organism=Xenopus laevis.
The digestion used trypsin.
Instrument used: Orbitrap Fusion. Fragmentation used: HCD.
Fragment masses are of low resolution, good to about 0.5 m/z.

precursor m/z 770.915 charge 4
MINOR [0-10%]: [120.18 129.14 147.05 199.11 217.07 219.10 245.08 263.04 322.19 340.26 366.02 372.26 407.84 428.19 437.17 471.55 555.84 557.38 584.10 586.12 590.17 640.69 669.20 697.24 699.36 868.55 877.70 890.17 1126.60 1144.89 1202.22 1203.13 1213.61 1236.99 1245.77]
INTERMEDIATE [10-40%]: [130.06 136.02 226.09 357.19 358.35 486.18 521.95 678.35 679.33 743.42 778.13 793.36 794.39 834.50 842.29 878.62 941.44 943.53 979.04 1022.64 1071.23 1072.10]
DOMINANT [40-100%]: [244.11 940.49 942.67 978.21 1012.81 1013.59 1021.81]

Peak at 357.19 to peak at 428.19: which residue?
The gap is 71.00, which matches alanine (A), residue mass 71.04.

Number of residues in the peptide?
28 residues long.

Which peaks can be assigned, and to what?
942.67 -> b17++, 1021.81 -> b19++, 244.11 -> y2, 978.21 -> b18++, 940.49 -> y8, 793.36 -> y7, 941.44 -> y8 isotope, 1071.23 -> b20++, 794.39 -> y7 isotope, 521.95 -> b9++, 136.02 -> imm(Y), 226.09 -> y2-H2O, 834.50 -> b15++, 678.35 -> y6, 357.19 -> y3, 130.06 -> y1-NH3, 778.13 -> b14++, 486.18 -> b8++, 743.42 -> b6, 129.14 -> y1-H2O, 147.05 -> y1, 1202.22 -> b22++, 428.19 -> y4, 1126.60 -> y10, 219.10 -> a2, 557.38 -> b10++, 1245.77 -> b23++, 372.26 -> b6++

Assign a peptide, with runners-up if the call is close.
FVIRNIVEAAAVRDISEASVFDSYALPK
Match probability: 0.99

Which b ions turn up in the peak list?
b6, b8, b9, b10, b14, b15, b17, b18, b19, b20, b22 and b23.

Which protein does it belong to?
40S ribosomal protein S26 (rps26.S, A0A8J0UKA4), residues 51 to 78 (shared; other genes: 1).